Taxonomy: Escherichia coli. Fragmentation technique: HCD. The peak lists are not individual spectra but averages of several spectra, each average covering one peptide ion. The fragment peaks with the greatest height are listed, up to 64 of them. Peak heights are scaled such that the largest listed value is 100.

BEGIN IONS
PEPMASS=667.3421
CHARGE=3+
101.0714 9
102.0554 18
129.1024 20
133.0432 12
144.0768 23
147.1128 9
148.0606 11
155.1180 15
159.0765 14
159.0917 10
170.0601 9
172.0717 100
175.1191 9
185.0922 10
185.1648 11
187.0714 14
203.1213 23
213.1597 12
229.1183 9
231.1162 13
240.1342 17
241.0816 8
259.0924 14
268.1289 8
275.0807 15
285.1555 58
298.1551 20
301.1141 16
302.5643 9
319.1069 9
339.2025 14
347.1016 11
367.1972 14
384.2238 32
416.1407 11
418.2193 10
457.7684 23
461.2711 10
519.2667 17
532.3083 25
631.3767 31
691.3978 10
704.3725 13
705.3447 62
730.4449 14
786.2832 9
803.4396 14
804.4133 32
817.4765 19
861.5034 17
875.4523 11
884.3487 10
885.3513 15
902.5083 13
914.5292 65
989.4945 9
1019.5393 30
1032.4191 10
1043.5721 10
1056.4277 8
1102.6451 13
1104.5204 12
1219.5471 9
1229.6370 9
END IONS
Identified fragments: imm. Q at 101.0714, imm. E at 102.0554, y1-H2O at 129.1024, imm. C(cam) at 133.0432, a1 at 144.0768, y1 at 147.1128, b1 at 172.0717, b2-NH3 at 268.1289, b2 at 285.1555, int(C[Carbamidomethyl]GE) at 347.1016, b3-NH3 at 367.1972, b3 at 384.2238, y9²⁺ at 457.7684, y4 at 461.2711, y5 at 532.3083, y6 at 631.3767, y7 at 730.4449, y8 at 817.4765, y9 at 914.5292, y10 at 1043.5721, y12 at 1229.6370
Call: [Carbamyl]-QIVLNC[Carbamidomethyl]GEEPSVVANTVK
Estimated confidence: 99%
Theoretical neutral mass: 1999.0044 Da; Share of listed intensity explained: 46%; Backbone bonds with an ion: 12 of 17; From protein: Chaperonin GroEL (groEL, P0A6F5); Location: 453-470; Protein's organism: Escherichia coli